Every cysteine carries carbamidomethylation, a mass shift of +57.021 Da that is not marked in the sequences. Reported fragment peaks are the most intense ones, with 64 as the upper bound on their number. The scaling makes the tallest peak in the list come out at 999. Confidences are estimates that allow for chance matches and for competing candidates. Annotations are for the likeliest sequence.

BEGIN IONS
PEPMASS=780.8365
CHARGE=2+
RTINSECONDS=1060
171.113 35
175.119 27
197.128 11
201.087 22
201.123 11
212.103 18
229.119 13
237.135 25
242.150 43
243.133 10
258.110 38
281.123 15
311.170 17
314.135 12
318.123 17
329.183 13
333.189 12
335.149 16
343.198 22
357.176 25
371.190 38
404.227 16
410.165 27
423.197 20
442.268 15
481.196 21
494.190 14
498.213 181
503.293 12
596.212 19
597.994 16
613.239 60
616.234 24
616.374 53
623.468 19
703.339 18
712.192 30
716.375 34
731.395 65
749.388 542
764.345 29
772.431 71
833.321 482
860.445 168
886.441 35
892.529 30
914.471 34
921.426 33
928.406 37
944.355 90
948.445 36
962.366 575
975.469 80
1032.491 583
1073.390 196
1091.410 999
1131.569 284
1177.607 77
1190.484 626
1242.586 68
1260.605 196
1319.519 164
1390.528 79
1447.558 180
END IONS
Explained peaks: 175.119 y1, 335.149 y2, 498.213 y3, 613.239 y4, 833.321 y6, 962.366 y7, 1091.410 y8, 1190.484 y9, 1319.519 y10, 171.113 b2, 242.150 b3, 371.190 b4, 318.123 y2-NH3, 596.212 y4-NH3, 944.355 y7-H2O, 1073.390 y8-H2O, 343.198 a4, 201.087 int. AE, 201.123 int. EV-CO, 229.119 int. EV, 258.110 int. GAE, 357.176 int. GAEV
ID: LGAEVEEGYDYCR
Confidence: near certain
Could also be: none found
Formula: C66H97N17O25S
Calculated mass: 1559.6562 Da
Order taken from the database: L1-G2, G8-Y9

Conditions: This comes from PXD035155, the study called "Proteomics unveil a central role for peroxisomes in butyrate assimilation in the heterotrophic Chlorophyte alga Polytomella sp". Organism of origin: Polytomella sp. SAG 198.80. Conditions of this sample: strain: SAG 198.80; material: cells; medium: HBP medium with butyrate (1 gC/L); time: exponential growth phase. The digest was prepared with trypsin. Measured on Q Exactive HF.